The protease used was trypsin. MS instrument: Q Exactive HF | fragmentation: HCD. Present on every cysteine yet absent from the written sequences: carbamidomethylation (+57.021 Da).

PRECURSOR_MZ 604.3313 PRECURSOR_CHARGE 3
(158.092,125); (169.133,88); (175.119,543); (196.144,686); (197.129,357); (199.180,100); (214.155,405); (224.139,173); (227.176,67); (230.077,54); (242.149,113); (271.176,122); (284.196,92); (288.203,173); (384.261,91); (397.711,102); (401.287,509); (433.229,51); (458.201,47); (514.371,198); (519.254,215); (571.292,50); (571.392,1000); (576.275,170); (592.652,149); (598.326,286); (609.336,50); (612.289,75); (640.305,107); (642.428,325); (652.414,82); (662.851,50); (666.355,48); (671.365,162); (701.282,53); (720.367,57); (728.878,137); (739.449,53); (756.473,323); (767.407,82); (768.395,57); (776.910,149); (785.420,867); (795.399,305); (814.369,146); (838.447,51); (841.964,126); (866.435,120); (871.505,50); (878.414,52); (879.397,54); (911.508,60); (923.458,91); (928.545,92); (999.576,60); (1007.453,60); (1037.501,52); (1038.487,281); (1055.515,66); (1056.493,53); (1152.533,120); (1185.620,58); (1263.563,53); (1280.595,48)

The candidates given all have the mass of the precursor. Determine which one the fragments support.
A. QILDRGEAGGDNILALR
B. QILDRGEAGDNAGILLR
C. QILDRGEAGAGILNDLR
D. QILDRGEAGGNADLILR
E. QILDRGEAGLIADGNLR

B, that is, QILDRGEAGDNAGILLR.

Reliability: very high
Interpreted peaks: y1-NH3 at 158.09, y1 at 175.12, int(IL-CO) at 199.18, a2 at 214.16, b2-H2O at 224.14, int(IL) at 227.18, int(DN) at 230.08, b2 at 242.15, y2-NH3 at 271.18, int(GIL) at 284.20, y2 at 288.20, y3-NH3 at 384.26, b7-H2O 2+ at 397.71, y3 at 401.29, b8-H2O 2+ at 433.23, int(DRGE) at 458.20, y4 at 514.37, b10-H2O 2+ at 519.25, y5 at 571.39, b11-H2O 2+ at 576.28, parent-H2O 3+ at 598.33, b5-NH3 at 609.34, b12-NH3 2+ at 612.29, b13-H2O 2+ at 640.31, y6 at 642.43, y13-NH3 2+ at 662.85, b6-NH3 at 666.36, y13 2+ at 671.37, y14-NH3 2+ at 720.37, y14 2+ at 728.88, y7-NH3 at 739.45, y7 at 756.47, y15-NH3 2+ at 776.91, y15 2+ at 785.42, b7-NH3 at 795.40, y16 2+ at 841.96, b8-NH3 at 866.44, y8 at 871.51, b9-NH3 at 923.46, b10-H2O at 1037.50, b10-NH3 at 1038.49, b10 at 1055.52, b11-NH3 at 1152.53, y12 at 1185.62, b13-NH3 at 1280.60